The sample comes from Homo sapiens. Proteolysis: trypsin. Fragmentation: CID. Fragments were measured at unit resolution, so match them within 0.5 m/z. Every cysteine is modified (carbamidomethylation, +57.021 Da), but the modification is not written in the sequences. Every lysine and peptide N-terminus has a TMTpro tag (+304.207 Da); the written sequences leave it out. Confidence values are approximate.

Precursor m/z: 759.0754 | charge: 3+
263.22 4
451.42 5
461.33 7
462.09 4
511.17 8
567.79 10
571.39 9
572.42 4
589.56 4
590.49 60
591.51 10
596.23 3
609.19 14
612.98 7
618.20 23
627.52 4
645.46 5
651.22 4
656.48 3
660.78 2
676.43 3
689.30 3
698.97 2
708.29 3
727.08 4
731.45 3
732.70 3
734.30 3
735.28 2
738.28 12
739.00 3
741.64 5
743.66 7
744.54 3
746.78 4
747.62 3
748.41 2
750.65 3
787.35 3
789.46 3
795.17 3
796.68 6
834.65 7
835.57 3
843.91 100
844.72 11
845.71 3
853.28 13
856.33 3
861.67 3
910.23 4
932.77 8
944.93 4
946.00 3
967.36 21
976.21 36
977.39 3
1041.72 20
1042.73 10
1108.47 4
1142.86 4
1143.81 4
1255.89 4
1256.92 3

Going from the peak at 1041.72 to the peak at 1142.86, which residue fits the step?
The spacing of 101.14 matches threonine (T), whose residue mass is 101.05.

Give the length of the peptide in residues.
Peptide length = 18 residues.

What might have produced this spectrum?
GIDPPHVLTPEMIPPSDR (0.99)

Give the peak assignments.
y5 571.39
y9 1041.72
y10 +T 1142.86
y11 +L 1255.89
y14²⁺ +PHV 795.17
y15²⁺ +P 843.91
b3 +GID 590.49
b7²⁺ 511.17
b8²⁺ +L 567.79
b9²⁺ +T 618.20
b12²⁺ +PEM 796.68
b13²⁺ +I 853.28
b9-H2O²⁺ 609.19
b3 13C 591.51
y9 13C 1042.73
y10 13C 1143.81
y11 13C 1256.92

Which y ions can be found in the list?
y5, y9, y10, y11, y14 and y15.

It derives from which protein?
Epidermal growth factor receptor substrate 15 (EPS15, P42566), residues 296 to 313.